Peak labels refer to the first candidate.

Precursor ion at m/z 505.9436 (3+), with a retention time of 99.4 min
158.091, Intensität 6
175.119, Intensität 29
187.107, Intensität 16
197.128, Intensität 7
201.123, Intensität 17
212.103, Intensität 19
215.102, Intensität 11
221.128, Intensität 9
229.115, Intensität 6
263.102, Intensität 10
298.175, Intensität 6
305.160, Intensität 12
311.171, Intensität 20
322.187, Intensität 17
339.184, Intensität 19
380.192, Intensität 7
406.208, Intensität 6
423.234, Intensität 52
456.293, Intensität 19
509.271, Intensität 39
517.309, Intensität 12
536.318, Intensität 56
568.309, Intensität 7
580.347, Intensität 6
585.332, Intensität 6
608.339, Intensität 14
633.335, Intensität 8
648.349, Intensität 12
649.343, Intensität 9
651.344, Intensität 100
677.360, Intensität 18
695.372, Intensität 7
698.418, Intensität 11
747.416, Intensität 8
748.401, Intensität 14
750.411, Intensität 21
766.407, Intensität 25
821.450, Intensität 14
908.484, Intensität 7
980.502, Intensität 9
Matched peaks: {"175.119": "y1", "322.187": "y2", "423.234": "y3", "536.318": "y4", "651.344": "y5", "750.411": "y6", "821.450": "y7", "908.484": "y8", "197.128": "b2", "298.175": "b3", "509.271": "b5", "608.339": "b6", "695.372": "b7", "766.407": "b8", "980.502": "b10", "158.091": "y1-NH3", "305.160": "y2-NH3", "406.208": "y3-NH3", "633.335": "y5-H2O", "677.360": "b7-H2O", "748.401": "b8-H2O", "580.347": "a6", "187.107": "internal VS", "212.103": "internal PN", "215.102": "internal VD", "311.171": "internal PNV", "568.309": "internal PNVSAV"}
Match: VPTPNVSAVDLTFR
Confidence: almost certain
PTMs: none
Formula: C68H110N18O21
Calculated monoisotopic mass: 1514.8093 Da
Mass error: -0.2 ppm
Intensity explained: 79%
Precursor neutral mass: 1514.809 Da
Residues whose order the peaks leave open: V1-P2, P4-N5

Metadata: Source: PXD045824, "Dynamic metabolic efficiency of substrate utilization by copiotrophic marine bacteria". The study's record names Alteromonas macleodii and Ruegeria pomeroyi DSS-3. Two copiotrophic marine bacteria, Ruegeria pomeroyi DSS-3 and Alteromonas macleodii MIT1002, were grown in batch culture on glucose, acetate, or both at equal carbon equivalents. Growth, uptake, respiration and gene and protein expression were followed through the growth cycle to understand determinants of bacterial growth and carbon use efficiency. Proteomes of biological triplicates were measured by label-free LC-MS/MS. Peptides were generated by digestion with trypsin. Instrument of acquisition: Orbitrap Fusion.